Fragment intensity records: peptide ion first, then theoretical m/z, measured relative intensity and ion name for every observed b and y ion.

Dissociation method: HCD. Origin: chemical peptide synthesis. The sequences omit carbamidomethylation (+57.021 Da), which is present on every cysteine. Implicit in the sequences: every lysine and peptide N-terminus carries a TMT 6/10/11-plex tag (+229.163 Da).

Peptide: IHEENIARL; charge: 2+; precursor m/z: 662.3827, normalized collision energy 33
288.203;6% "y2",
343.254;86% "b1",
359.240;8% "y3",
369.703;8% "b4^2",
426.724;54% "b5^2",
472.324;3% "y4",
480.313;23% "b2",
483.266;34% "b6^2",
491.259;17% "y8^2",
518.785;18% "b7^2",
586.367;30% "y5",
596.835;62% "b8^2",
609.356;25% "b3",
715.410;30% "y6",
738.398;20% "b4",
844.452;28% "y7",
852.441;19% "b5",
965.525;11% "b6",
981.511;100% "y8",
1036.562;15% "b7"

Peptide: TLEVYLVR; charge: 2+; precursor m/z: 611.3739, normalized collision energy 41
175.119;96% "y1",
274.187;8% "y2",
331.218;24% "b1",
387.271;7% "y3",
444.302;17% "b2",
550.335;8% "y4",
573.345;89% "b3",
649.403;30% "y5",
672.413;100% "b4",
778.446;11% "y6",
835.476;76% "b5",
891.530;17% "y7",
948.560;21% "b6"

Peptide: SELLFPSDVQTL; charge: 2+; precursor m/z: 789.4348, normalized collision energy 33
132.102;6% "y1",
233.150;15% "y2",
317.202;1% "b1",
361.208;5% "y3",
446.245;7% "b2",
559.329;16% "b3",
672.413;62% "b4",
759.388;7% "y7",
819.481;100% "b5",
906.457;2% "y8",
1003.566;3% "b7",
1118.593;28% "b8",
1217.661;14% "b9",
1345.720;5% "b10"

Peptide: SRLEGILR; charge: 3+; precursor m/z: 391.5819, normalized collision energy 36
175.119;100% "y1",
201.147;2% "y3^2",
237.155;32% "b2^2",
288.203;34% "y2",
293.697;2% "b3^2",
317.202;12% "b1",
358.219;23% "b4^2",
386.729;67% "b5^2",
401.287;9% "y3",
428.772;7% "y7^2",
443.271;41% "b6^2",
458.309;85% "y4",
473.303;2% "b2",
499.813;20% "b7^2",
587.351;45% "y5",
700.435;32% "y6",
772.451;12% "b5",
885.536;7% "b6"

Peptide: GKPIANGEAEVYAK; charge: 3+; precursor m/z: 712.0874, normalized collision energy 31
287.192;1% "b1",
305.692;1% "y3^2",
322.728;8% "b2^2",
376.276;21% "y1",
427.797;12% "b4^2",
447.313;35% "y2",
463.315;15% "b5^2",
520.337;18% "b6^2",
548.848;11% "b7^2",
610.376;67% "y3",
613.369;55% "b8^2",
644.450;6% "b2",
648.887;39% "b9^2",
709.445;29% "y4",
713.409;100% "b10^2",
745.906;2% "y12^2",
762.943;63% "b11^2",
838.487;20% "y5",
844.475;21% "b12^2",
879.993;10% "b13^2",
909.524;24% "y6",
1038.567;4% "y7",
1039.666;2% "b6",
1095.588;7% "y8",
1209.631;7% "y9",
1225.730;3% "b8",
1280.668;5% "y10",
1296.768;2% "b9",
1425.810;4% "b10",
1524.879;1% "b11"

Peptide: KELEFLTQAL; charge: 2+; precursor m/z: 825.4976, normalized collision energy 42
132.102;15% "y1",
203.139;5% "y2",
553.337;100% "b5^2",
587.428;11% "b1",
609.879;39% "b6^2",
660.402;13% "b7^2",
716.471;13% "b2",
724.432;5% "b8^2",
829.555;8% "b3",
958.597;26% "b4",
1105.666;13% "b5",
1218.750;5% "b6"

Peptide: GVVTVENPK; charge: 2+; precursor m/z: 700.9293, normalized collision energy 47
287.192;81% "b1",
376.276;38% "y1",
386.260;100% "b2",
473.328;86% "y2",
485.328;54% "b3",
586.376;54% "b4",
587.371;23% "y3",
685.445;14% "b5",
716.414;4% "y4",
814.487;14% "b6",
815.482;7% "y5",
916.530;1% "y6",
928.530;5% "b7"

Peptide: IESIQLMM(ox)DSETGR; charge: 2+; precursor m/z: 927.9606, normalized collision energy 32
175.119;14% "y1",
333.188;26% "y3",
343.254;43% "b1",
462.231;4% "y4",
472.297;49% "b2",
549.263;100% "y5",
559.329;35% "b3",
664.290;9% "y6",
672.413;30% "b4",
800.472;46% "b5",
811.325;3% "y7",
913.556;36% "b6",
942.366;6% "y8",
1044.596;18% "b7",
1055.450;5% "y9",
1183.508;7% "y10",
1191.631;2% "b8",
1296.592;3% "y11",
1306.658;11% "b9",
1383.624;7% "y12",
1393.690;2% "b10",
1512.667;12% "y13",
1680.802;3% "b13"

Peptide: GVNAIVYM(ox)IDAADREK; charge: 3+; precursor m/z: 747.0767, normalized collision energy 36
287.192;12% "b1",
331.213;55% "y3^2",
376.276;14% "y1",
386.260;10% "b2",
388.727;1% "y4^2",
424.245;3% "y5^2",
459.764;100% "y6^2",
500.303;13% "b3",
505.318;9% "y2",
517.277;3% "y7^2",
571.340;35% "b4",
573.819;4% "y8^2",
661.419;7% "y3",
684.424;46% "b5",
728.869;3% "y10^2",
783.493;43% "b6",
946.556;16% "b7",
1033.548;10% "y7",
1146.632;4% "y8",
1321.702;4% "b10",
1392.740;9% "b11"

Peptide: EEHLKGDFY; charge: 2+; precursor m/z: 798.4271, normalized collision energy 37
359.213;43% "b1",
488.255;72% "b2",
548.332;19% "b5^2",
554.803;2% "y7^2",
576.843;6% "b6^2",
625.314;100% "b3",
634.356;99% "b7^2",
707.890;6% "b8^2",
738.398;43% "b4",
858.456;43% "y5",
971.540;24% "y6",
1108.599;17% "y7",
1237.641;9% "y8"

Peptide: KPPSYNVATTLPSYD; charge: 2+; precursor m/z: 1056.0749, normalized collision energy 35
297.108;27% "y2",
384.140;7% "y3",
481.193;50% "y4",
587.428;84% "b1",
594.277;5% "y5",
622.874;99% "b7^2",
658.392;100% "b8^2",
684.481;4% "b2",
708.916;43% "b9^2",
759.440;11% "b10^2",
815.982;1% "b11^2",
868.566;2% "b4",
1031.629;4% "b5",
1145.672;8% "b6",
1244.740;7% "b7",
1315.777;6% "b8",
1416.825;4% "b9",
1517.873;4% "b10",
1630.957;2% "b11"